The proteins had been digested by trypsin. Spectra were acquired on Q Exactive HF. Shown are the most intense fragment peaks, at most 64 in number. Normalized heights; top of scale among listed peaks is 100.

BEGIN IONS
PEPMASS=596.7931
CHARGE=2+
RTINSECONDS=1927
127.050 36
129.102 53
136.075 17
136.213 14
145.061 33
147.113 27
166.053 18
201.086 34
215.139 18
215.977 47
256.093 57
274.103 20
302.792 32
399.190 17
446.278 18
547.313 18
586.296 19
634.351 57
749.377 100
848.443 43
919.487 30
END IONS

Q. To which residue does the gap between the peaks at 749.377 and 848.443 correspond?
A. gap=99.066; residue=valine (V); residue mass=99.068

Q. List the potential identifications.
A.
- GSEAVDSTLSRA, probability 0.99

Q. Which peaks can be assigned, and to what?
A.
ion	m/z
y4	446.278
y5	547.313
y6	634.351
y7	749.377
y8	848.443
y9	919.487
b2	145.061
b3	274.103
b2-H2O	127.050
b3-H2O	256.093
EA internal	201.086
TL internal	215.139

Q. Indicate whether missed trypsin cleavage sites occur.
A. Missed cleavage count: 1; located after R11.